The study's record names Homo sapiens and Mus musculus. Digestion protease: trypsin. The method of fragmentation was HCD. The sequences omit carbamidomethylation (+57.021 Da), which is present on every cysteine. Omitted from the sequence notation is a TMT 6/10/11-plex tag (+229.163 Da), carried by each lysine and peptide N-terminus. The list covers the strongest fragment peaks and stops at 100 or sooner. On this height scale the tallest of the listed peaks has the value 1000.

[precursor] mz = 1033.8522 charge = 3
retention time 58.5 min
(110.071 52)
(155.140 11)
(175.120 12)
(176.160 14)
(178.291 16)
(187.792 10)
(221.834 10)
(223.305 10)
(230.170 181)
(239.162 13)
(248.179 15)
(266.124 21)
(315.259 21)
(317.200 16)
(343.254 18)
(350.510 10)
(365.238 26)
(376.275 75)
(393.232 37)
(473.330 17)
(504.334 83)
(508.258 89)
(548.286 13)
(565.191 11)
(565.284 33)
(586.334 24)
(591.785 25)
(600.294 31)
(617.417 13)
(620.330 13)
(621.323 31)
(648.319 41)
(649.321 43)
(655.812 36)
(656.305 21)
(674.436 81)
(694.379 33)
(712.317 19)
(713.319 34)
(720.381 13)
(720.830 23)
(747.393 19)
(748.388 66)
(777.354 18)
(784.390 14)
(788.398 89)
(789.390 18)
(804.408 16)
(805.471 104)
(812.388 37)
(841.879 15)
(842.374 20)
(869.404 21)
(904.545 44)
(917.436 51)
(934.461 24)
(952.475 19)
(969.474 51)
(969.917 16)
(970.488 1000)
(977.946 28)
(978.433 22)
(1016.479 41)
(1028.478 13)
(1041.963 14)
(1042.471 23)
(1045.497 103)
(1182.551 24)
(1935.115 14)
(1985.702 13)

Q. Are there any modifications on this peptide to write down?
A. Modifications to report: none.

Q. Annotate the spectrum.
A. 376.28 -> y1 +K | 504.33 -> y2 +Q | 617.42 -> y3 +I | 674.44 -> y4 +G | 805.47 -> y5 +M | 904.55 -> y6 +V | 343.25 -> b1 +L | 586.33 -> b3 +NE | 788.40 -> b5 +SD | 917.44 -> b6 +E | 1045.50 -> b7 +Q | 1182.55 -> b8 +H | 591.79 -> b8++ | 655.81 -> b9++ +Q | 777.35 -> b11++ +EN | 841.88 -> b12++ +E | 977.95 -> b15++ +GTN | 1041.96 -> b16++ +Q | 1028.48 -> b7-NH3 | 315.26 -> a1 | 110.07 -> imm H | 230.17 -> cleaved tag | 842.37 -> b12++ 13C | 1042.47 -> b16++ 13C

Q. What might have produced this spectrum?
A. LNESDEQHQENEGTNQLVMGIQK
Posterior probability: 99%